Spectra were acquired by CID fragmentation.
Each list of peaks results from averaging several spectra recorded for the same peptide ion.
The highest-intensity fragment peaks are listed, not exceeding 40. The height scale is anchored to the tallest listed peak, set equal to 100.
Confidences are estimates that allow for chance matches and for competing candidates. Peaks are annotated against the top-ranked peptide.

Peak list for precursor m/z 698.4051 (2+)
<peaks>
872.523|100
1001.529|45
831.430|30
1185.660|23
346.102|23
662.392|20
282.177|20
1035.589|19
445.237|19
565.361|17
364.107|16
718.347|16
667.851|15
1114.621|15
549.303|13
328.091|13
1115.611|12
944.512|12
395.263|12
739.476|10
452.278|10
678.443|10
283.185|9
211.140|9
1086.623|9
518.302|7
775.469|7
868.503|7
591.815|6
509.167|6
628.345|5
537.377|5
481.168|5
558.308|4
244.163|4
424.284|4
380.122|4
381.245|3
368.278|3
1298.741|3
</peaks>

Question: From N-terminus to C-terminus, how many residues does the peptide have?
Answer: Peptide length = 13 residues.

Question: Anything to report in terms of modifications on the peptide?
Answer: Yes, modified as follows: carbamidomethylation on C8.

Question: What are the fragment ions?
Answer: {"y9": 1001.529, "y7": 831.430, "y11": 1185.660, "b3": 282.177, "y4": 445.237, "b6": 565.361, "y6": 718.347, "y10": 1114.621, "y10-NH3 2+": 549.303, "y10 iso1": 1115.611, "y8": 944.512, "b4": 395.263, "b5": 452.278, "b7": 678.443, "b3 iso1": 283.185, "b2": 211.140, "a6": 537.377, "y5": 558.308, "y2": 244.163, "a5": 424.284, "y12": 1298.741}

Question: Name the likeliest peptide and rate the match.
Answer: PLALGILC[Carbamidomethyl]ISNPK 0.99